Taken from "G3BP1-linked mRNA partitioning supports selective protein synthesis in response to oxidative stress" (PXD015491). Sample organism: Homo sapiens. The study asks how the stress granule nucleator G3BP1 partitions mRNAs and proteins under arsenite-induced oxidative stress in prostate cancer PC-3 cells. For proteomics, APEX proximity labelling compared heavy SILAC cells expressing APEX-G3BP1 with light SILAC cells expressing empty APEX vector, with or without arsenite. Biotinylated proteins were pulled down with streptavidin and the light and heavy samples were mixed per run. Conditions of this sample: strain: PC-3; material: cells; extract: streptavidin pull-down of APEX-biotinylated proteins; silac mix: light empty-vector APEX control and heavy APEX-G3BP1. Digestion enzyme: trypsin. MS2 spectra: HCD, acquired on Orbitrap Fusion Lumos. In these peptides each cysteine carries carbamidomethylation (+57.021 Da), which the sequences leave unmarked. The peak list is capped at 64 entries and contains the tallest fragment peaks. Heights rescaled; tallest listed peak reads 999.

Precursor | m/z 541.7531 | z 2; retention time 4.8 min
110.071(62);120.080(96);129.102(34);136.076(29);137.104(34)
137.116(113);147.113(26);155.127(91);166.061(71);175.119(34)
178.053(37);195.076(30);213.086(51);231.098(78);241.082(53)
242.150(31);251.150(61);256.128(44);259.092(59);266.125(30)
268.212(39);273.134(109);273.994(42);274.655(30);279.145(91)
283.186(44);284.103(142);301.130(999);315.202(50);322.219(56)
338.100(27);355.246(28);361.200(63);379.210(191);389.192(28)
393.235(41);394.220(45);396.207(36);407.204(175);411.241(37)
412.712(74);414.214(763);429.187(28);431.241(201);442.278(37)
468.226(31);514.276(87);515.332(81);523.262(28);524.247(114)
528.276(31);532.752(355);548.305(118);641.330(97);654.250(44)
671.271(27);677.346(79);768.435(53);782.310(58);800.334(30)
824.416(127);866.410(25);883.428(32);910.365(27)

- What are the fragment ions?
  [(155.13, "y1"), (283.19, "y2"), (411.24, "y3"), (548.31, "y4"), (274.66, "y4++"), (677.35, "y5"), (824.42, "y6"), (412.71, "y6++"), (259.09, "b2"), (137.12, "y1-H2O"), (393.24, "y3-H2O"), (394.22, "y3-NH3"), (468.23, "y7-H2O++"), (241.08, "b2-H2O"), (654.25, "b5-H2O"), (782.31, "b6-H2O"), (910.37, "b7-H2O"), (231.10, "a2"), (532.75, "p-H2O++"), (110.07, "imm. H"), (120.08, "imm. F")]

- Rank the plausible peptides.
  EEFEHQQK(+8)
Confidence: 99%